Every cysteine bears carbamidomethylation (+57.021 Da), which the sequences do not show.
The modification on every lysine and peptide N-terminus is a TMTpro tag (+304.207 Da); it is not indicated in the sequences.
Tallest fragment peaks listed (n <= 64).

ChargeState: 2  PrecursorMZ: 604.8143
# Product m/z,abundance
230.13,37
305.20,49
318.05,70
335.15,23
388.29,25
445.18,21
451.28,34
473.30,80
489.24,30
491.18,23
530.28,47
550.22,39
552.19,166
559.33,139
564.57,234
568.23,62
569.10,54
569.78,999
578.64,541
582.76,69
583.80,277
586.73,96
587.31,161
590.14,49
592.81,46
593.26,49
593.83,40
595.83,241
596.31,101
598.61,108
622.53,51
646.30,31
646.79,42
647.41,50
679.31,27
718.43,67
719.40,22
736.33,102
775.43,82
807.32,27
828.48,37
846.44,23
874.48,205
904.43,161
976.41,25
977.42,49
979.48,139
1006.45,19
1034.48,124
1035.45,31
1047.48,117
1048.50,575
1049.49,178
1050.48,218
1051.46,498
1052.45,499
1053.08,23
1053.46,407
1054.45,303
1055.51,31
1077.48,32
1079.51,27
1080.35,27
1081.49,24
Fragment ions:
- y2, 335.15
- y4, 491.18
- y6, 679.31
- y7, 736.33
- y8, 807.32
- b2, 473.30
- b3, 530.28
- b4, 587.31
- b5, 718.43
- b6, 775.43
- b7, 874.48
- b8, 1034.48
- y2-NH3, 318.05
- a4, 559.33
- a7, 846.44
- a8, 1006.45
- parent-H2O^2, 595.83
- b5 isotope, 719.40
- b8 isotope, 1035.45
Proposed sequence: PAGGMGVCR
Confidence: 90%
Modified residues: only the fixed ones
Precursor mass error: +1.2 ppm
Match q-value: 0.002
Measured neutral mass: 1207.614 Da
Residues whose order the peaks leave open: none

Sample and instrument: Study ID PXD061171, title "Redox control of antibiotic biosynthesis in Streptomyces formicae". Species sampled: Streptomyces formicae. Experimental condition: material: whole-cell biomass; medium: SFM agar; time: 5 days growth. The digestion used trypsin. Mass spectrometer Orbitrap Eclipse, fragmentation CID. Fragment tolerance: 0.5 m/z.